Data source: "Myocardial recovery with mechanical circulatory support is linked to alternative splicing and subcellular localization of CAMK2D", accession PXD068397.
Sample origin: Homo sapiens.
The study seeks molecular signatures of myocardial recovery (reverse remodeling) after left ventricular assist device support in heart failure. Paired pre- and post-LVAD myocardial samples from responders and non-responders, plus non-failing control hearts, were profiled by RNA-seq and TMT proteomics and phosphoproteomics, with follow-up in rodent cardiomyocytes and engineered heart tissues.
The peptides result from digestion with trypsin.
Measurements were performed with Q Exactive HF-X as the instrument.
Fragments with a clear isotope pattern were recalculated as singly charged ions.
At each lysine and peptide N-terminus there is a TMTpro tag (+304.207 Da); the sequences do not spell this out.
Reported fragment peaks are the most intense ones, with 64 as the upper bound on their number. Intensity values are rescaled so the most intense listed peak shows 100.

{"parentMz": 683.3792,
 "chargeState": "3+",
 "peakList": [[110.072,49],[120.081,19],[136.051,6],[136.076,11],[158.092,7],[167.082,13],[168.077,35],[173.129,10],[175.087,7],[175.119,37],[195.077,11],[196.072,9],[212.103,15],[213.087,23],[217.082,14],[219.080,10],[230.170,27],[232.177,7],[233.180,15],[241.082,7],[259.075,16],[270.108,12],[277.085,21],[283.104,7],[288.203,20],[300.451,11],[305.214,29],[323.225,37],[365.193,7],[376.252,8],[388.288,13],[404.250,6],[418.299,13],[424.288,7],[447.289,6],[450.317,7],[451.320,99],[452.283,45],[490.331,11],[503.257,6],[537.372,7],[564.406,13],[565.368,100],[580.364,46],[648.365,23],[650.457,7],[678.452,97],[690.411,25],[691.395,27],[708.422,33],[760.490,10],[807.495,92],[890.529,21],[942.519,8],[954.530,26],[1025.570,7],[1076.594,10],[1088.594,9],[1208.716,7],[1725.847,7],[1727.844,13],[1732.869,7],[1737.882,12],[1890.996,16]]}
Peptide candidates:
#1 FLIEM(+15.99)ADTVQEK (prob. 0.99)
Monoisotopic mass: 2047.1157 Da
Cleavages seen: 10 of 11
Neutral mass: 2047.116 Da
Order not shown by the fragments: D7-T8
Marked peaks:
565.37  b2
451.32  y1
678.45  b3
807.50  b4
580.36  y2
452.28  b1
708.42  y3
305.21  intact tag
691.40  y3-NH3
954.53  b5
690.41  y3-H2O
277.09  EM(+15.99) internal
890.53  y5-H2O
120.08  imm(F)
259.08  EM(+15.99)-H2O internal
217.08  DT internal
219.08  M(+15.99)A internal
1076.59  y7-H2O
1025.57  b6
650.46  a3
537.37  a2
424.29  a1
404.25  y4^2
503.26  LIEM(+15.99) internal